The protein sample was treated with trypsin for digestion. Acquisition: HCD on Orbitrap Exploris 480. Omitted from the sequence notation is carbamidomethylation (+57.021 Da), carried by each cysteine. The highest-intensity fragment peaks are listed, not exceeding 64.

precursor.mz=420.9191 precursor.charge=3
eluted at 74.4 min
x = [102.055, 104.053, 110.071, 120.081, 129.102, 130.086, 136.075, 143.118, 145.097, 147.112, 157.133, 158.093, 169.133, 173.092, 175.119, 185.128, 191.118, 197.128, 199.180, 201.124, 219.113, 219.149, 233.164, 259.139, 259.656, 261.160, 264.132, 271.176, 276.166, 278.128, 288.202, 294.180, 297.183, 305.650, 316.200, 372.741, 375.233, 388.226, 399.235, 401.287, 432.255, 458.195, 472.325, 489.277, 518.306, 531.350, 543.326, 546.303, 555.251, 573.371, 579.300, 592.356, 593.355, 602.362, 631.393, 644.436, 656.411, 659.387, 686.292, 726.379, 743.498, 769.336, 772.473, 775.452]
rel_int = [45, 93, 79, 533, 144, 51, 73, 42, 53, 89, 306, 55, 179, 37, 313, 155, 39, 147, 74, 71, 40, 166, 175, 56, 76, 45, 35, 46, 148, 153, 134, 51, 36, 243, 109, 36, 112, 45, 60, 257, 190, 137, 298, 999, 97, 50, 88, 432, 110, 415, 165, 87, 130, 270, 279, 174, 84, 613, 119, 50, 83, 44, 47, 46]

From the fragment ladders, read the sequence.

The precursor ion at m/z 420.9191 carries charge 3+, so its neutral mass is 1259.735 Da.

For the y series, read from the C-terminus and start from water plus a proton (19.018):
y1 175.119: +156.101 = R
y2 276.166: +101.047 = T
y3 375.233: +99.067 = V
y4 432.255: +57.022 = G
y5 489.277: +57.022 = G
y6 602.362: +113.085 = L/I
What remains between the final y ion and the whole peptide (MH+)? 658.38 = a gap that this step does not resolve

b ladder, starting at 1.007 for a proton, read from the N-terminus:
b 399.235: +398.228 = a gap that this step does not resolve
b 546.303: +147.068 = F
b 659.387: +113.084 = L/I
b 772.473: +113.086 = L/I

These singly charged ions give only part of the sequence: [gap 398.228]FLLGGVTR. Leu and Ile weigh the same, so both are written L.

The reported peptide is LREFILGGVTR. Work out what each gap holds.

398.228 = LRE (calculated 398.228)
Whole peptide: calculated 1259.735 Da, measured 1259.735.

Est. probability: 90%
Runners-up: LREFLLGGVTR (prob. 10%)
Annotation (top candidate): 102.055 = E immonium; 120.081 = F immonium; 158.093 = y1-NH3; 175.119 = y1; 191.118 = b3-H2O²⁺; 201.124 = int(VT); 233.164 = int(FI-CO); 259.139 = y2-NH3; 261.160 = int(FI); 276.166 = y2; 375.233 = y3; 399.235 = b3; 432.255 = y4; 489.277 = y5; 518.306 = a4; 546.303 = b4; 602.362 = y6; 631.393 = a5; 659.387 = b5; 772.473 = b6